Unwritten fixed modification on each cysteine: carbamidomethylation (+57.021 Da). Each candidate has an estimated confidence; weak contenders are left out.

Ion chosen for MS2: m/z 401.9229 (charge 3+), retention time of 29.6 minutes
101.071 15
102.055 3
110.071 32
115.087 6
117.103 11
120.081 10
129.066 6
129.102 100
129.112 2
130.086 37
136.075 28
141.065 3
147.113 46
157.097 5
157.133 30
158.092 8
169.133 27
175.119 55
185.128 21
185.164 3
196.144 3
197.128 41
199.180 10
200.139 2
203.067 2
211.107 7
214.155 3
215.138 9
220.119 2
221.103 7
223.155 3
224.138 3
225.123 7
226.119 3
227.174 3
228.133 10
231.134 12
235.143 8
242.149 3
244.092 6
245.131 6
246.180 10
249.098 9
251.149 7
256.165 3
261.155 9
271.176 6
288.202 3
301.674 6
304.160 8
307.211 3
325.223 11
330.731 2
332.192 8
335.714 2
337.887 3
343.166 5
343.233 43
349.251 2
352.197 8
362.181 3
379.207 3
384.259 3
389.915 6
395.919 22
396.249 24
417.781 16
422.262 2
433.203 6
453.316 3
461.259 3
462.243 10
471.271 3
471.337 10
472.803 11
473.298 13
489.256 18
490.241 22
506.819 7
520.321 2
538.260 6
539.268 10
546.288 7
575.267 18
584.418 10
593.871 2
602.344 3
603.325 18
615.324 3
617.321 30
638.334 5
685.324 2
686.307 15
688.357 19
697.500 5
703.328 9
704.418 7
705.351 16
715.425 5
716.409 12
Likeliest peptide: QLQHLLKPVK
How sure: 99%
Other possibilities: n/a
Modifications: none; Calculated monoisotopic mass: 1202.7499 Da; Share of listed intensity explained: 46%; Bonds covered: 8 of 9; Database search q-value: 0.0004; Observed mass: 1202.747 Da; Residues whose order the peaks leave open: Q1-L2
Peak labels:
m/z 101.071: a1
m/z 110.071: Imm-H
m/z 129.102: y1-H2O
m/z 130.086: y1-NH3
m/z 147.113: y1
m/z 214.155: a2
m/z 224.138: b2-H2O
m/z 225.123: b2-NH3
m/z 242.149: b2
m/z 245.131: b4-H2O 2+
m/z 246.180: y2
m/z 301.674: b5-H2O 2+
m/z 325.223: y3-H2O
m/z 343.233: y3
m/z 349.251: y6 2+
m/z 352.197: b3-H2O
m/z 379.207: internal-LQH
m/z 395.919: precursor-H2O 3+
m/z 396.249: precursor-NH3 3+
m/z 417.781: y7 2+
m/z 422.262: b7-H2O 2+
m/z 453.316: y4-H2O
m/z 471.337: y4
m/z 473.298: y8-NH3 2+
m/z 489.256: b4-H2O
m/z 490.241: b4-NH3
m/z 520.321: b9-H2O 2+
m/z 584.418: y5
m/z 602.344: b5-H2O
m/z 603.325: b5-NH3
m/z 697.500: y6
m/z 715.425: b6-H2O
m/z 716.409: b6-NH3

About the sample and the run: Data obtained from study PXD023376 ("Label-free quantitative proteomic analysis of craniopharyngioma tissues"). Sampled organism(s): Homo sapiens. Sample conditions: material: tumor tissue; clinical group: papillary craniopharyngioma. Cleavage enzyme: trypsin. Precursors were fragmented using HCD; instrument: Q Exactive Plus.